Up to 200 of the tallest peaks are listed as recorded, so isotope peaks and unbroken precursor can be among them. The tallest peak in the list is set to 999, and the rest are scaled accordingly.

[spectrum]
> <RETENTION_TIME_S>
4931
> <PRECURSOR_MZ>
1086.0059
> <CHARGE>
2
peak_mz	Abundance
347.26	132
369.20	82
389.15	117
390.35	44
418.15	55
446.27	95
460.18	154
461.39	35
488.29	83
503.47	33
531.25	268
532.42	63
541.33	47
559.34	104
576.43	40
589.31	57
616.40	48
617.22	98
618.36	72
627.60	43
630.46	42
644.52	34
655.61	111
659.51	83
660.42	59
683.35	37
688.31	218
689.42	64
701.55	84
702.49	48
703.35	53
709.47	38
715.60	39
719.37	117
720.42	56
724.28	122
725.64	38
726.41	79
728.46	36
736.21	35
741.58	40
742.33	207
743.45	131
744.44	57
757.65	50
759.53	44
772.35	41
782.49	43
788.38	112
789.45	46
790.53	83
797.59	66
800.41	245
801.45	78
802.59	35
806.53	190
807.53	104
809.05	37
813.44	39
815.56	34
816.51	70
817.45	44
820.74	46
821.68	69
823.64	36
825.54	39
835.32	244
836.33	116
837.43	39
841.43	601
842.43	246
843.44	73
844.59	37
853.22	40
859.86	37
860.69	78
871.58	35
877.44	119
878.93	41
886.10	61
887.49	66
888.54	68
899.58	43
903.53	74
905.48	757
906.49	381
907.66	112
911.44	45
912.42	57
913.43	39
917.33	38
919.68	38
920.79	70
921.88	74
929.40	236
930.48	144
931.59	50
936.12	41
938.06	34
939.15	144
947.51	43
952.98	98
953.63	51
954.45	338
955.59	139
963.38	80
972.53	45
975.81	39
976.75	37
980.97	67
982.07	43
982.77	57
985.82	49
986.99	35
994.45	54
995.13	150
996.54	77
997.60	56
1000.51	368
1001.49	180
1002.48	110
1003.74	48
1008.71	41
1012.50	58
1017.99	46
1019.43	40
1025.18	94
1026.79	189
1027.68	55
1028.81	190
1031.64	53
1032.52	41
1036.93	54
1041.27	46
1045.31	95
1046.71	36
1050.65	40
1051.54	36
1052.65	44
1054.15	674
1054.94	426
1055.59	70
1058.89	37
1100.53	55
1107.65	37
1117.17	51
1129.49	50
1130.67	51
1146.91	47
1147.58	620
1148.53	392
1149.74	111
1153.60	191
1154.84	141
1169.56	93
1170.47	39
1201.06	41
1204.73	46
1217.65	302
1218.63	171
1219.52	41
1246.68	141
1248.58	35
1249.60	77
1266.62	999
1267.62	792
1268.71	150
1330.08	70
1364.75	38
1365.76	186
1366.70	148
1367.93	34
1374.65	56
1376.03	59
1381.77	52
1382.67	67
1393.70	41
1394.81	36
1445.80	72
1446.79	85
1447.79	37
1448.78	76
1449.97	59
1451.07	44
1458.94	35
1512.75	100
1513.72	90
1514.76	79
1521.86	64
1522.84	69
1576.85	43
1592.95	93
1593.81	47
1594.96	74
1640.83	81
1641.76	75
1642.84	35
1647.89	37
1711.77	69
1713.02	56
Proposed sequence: DAC(+57.02)IAKM(+15.99)VPSKPMC(+57.02)VEAFT
ID confidence: firm, 99%
PTMs: carbamidomethylation on C3, oxidation on M7 and carbamidomethylation on C14
Formula: C92H151N23O29S4
Error: +1.9 ppm
Share of listed intensity explained: 32%
Cleavages seen: 11 of 18
Observed mass: 2169.997 Da
Order not shown by the fragments: A2-C3, S10-K11, P12-M13, C14-A17, F18-T19
Labelled peaks: y6 (726.41) | y8 +PM (954.45) | y10 +SK (1169.56) | y11 +P (1266.62) | y12 +V (1365.76) | y13 +M(+15.99) (1512.75) | y14 +K (1640.83) | y15 +A (1711.77) | y18^2 +AC(+57.02)I (1028.81) | b3 +DAC(+57.02) (347.26) | b4 +I (460.18) | b5 +A (531.25) | b6 +K (659.51) | b7 +M(+15.99) (806.53) | b8 +V (905.48) | b11 +PSK (1217.65) | b13 +PM (1445.80) | b17^2 (952.98) | y11-18 (1248.58) | y11-17 (1249.60) | b7-18 (788.38) | b8-18 (887.49) | a8 (877.44) | b5 isotope (532.42) | b7 isotope (807.53) | b8 isotope (906.49) | y8 isotope (955.59) | y10 isotope (1170.47) | b11 isotope (1218.63) | y11 isotope (1267.62) | y12 isotope (1366.70) | y13 isotope (1513.72) | y14 isotope (1641.76)

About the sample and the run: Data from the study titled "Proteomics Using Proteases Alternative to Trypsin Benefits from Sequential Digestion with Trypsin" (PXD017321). The origin of the sample is Schizosaccharomyces pombe OY26. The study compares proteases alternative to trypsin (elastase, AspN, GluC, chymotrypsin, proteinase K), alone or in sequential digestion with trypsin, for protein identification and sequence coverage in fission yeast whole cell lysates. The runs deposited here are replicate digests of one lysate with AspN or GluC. Sample details: strain: oy26; material: whole cell lysate; extract: in-gel digest with AspN. The peptides come from proteins digested with Asp-N. MS instrument: LTQ Orbitrap Elite | fragmentation: CID. The fragment scans are low resolution (about ±0.5 m/z).